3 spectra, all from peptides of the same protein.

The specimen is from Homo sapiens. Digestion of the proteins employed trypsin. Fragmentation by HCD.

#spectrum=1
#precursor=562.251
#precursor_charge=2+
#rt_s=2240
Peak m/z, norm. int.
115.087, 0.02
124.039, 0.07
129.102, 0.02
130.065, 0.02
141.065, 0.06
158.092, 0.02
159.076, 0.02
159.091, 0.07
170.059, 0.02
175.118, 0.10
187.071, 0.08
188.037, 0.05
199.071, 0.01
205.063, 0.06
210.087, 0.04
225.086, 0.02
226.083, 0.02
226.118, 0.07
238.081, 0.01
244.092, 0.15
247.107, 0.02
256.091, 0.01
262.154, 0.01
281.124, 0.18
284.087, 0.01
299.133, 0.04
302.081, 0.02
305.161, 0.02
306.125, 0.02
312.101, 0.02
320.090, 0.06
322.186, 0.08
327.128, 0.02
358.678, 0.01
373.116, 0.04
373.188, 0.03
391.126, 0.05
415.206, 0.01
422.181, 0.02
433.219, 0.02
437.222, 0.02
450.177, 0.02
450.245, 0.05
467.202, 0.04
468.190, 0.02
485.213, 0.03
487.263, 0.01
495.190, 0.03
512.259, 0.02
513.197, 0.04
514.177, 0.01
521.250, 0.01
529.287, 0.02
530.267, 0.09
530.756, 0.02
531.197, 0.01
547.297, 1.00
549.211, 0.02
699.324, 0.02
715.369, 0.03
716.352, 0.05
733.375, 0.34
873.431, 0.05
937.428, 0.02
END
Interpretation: ADGM[Oxidation]WPQFR
Conf.: confident, 99%
Fragment matches:
m/z 175.118: y1
m/z 322.186: y2
m/z 450.245: y3
m/z 547.297: y4
m/z 733.375: y5
m/z 937.428: y7
m/z 187.071: b2
m/z 244.092: b3
m/z 391.126: b4
m/z 158.092: y1-17
m/z 305.161: y2-17
m/z 433.219: y3-17
m/z 529.287: y4-18
m/z 530.267: y4-17
m/z 716.352: y5-17
m/z 358.678: y5-17^2+
m/z 873.431: y7-64
m/z 226.083: b3-18
m/z 327.128: b4-64
m/z 373.116: b4-18
m/z 159.076: a2
m/z 205.063: int(GM[Oxidation])
m/z 226.118: int(PQ)
m/z 320.090: int(DGM[Oxidation])
m/z 373.188: int(PQF)
m/z 159.091: imm W

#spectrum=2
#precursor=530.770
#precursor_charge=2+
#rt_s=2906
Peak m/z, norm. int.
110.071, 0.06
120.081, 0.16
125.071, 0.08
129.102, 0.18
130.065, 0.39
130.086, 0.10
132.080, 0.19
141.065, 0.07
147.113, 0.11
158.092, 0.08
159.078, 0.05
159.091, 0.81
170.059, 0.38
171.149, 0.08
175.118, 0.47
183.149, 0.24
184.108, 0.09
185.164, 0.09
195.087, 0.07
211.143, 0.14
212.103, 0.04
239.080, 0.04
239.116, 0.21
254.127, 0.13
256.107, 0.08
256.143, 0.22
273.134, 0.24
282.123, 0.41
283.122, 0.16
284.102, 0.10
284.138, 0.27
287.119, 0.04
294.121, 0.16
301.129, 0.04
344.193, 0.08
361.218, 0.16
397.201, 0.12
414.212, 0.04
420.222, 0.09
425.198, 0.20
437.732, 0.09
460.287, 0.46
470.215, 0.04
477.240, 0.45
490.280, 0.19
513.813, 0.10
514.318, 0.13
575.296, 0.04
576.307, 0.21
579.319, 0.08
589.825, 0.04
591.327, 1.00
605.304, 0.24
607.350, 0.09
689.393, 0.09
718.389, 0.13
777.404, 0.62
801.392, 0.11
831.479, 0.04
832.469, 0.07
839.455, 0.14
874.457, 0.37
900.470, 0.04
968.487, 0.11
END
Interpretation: WPWMVSVR
Conf.: confident, 99%
Fragment matches:
m/z 175.118: y1
m/z 361.218: y3
m/z 460.287: y4
m/z 591.327: y5
m/z 777.404: y6
m/z 874.457: y7
m/z 437.732: y7^2+
m/z 284.138: b2
m/z 470.215: b3
m/z 158.092: y1-17
m/z 344.193: y3-17
m/z 256.143: a2
m/z 159.091: imm W

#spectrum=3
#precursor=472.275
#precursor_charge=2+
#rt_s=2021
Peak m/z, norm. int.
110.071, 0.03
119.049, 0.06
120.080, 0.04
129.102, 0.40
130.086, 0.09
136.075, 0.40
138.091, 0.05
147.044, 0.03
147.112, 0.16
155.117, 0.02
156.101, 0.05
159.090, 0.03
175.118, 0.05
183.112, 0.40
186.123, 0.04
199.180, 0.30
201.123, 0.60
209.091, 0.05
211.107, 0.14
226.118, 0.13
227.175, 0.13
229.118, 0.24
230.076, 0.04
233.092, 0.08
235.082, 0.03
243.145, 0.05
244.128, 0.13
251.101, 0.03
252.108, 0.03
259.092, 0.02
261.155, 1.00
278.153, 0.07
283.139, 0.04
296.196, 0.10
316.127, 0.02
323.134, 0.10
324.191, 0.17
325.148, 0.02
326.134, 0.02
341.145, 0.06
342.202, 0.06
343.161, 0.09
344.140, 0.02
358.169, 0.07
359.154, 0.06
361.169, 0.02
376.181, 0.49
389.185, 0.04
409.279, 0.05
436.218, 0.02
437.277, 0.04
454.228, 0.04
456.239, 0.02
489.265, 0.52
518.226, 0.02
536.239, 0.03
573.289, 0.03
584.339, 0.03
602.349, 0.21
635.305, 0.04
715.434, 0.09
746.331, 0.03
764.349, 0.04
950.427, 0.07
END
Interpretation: EVIILN[Deamidated]NK
Conf.: confident, 99%
Fragment matches:
m/z 147.112: y1
m/z 261.155: y2
m/z 376.181: y3
m/z 489.265: y4
m/z 602.349: y5
m/z 715.434: y6
m/z 229.118: b2
m/z 342.202: b3
m/z 129.102: y1-18
m/z 130.086: y1-17
m/z 243.145: y2-18
m/z 244.128: y2-17
m/z 358.169: y3-18
m/z 359.154: y3-17
m/z 211.107: b2-18
m/z 324.191: b3-18
m/z 437.277: b4-18
m/z 201.123: a2
m/z 199.180: int(II-28)
m/z 227.175: int(II)
m/z 230.076: int(N[Deamidated]N)
m/z 343.161: int(LN[Deamidated]N)

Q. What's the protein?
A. Probable threonine protease PRSS50 (PRSS50, Q9UI38).

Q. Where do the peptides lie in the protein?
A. WPWMVSVR (124-131), ADGMWPQFR (250-258), EVIILNNK (264-271).

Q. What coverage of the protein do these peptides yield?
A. 25 of 385 residues covered (6%).